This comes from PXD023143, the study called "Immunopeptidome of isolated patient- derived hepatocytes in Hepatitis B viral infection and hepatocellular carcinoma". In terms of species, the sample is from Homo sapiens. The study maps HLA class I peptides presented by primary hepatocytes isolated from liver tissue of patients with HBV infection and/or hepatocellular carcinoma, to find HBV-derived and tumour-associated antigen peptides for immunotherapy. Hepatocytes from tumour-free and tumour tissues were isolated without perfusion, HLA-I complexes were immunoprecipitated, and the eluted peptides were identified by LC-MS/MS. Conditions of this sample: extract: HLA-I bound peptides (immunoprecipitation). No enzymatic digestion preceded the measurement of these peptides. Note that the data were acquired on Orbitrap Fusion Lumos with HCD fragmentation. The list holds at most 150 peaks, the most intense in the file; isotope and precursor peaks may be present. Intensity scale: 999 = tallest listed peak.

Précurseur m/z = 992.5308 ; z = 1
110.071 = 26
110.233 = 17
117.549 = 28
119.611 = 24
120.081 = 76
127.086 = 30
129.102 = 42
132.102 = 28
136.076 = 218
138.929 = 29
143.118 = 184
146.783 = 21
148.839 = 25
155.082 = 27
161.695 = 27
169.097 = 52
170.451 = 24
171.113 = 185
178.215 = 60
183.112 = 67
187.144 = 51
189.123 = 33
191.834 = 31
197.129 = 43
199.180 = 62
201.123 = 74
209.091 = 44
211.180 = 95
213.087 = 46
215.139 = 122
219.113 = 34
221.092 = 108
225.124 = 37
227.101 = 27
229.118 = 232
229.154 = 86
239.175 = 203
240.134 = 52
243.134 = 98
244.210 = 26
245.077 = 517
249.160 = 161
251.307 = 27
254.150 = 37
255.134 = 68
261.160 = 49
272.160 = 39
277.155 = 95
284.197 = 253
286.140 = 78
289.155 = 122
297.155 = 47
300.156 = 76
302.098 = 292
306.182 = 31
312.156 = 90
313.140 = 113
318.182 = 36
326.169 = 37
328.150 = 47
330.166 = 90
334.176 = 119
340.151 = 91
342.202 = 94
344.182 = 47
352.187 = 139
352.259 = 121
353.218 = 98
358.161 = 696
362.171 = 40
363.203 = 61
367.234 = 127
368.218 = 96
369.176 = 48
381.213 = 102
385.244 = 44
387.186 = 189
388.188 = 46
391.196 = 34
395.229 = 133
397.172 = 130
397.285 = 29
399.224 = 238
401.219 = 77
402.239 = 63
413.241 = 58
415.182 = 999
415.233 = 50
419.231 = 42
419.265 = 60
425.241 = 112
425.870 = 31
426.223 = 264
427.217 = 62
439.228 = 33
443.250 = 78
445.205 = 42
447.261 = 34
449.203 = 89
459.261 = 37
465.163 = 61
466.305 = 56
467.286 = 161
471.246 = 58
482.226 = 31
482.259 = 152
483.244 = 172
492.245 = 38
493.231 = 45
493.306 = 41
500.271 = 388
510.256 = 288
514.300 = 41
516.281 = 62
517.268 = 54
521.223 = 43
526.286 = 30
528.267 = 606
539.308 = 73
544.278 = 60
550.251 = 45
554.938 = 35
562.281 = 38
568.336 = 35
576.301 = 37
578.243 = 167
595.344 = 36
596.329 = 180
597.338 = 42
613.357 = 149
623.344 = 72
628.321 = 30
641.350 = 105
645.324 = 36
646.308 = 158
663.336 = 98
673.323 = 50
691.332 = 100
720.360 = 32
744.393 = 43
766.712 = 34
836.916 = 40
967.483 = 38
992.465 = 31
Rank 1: GLIDEIYGI
Certainty: 99%
Close rivals: none close
Molecular formula: C46H73N9O15; Explained intensity: 24%; From protein: Vacuolar protein sorting-associated protein 33A (VPS33A, Q96AX1); Location: 248-256; Organism: Homo sapiens; Residues whose order the peaks leave open: G1-L2
Interpreted peaks: b5 = 528.27; a5 = 500.27; b5-18 = 510.26; b3 = 284.20; b4 = 399.22; Y immonium = 136.08; b2 = 171.11; a2 = 143.12; a6 = 613.36; y3 = 352.19; y3-18 = 334.18; b6 = 641.35; b4-18 = 381.21; y6-18 = 691.33; b6-18 = 623.34; y5-18 = 576.30; y4-18 = 447.26; y2 = 189.12; y1 = 132.10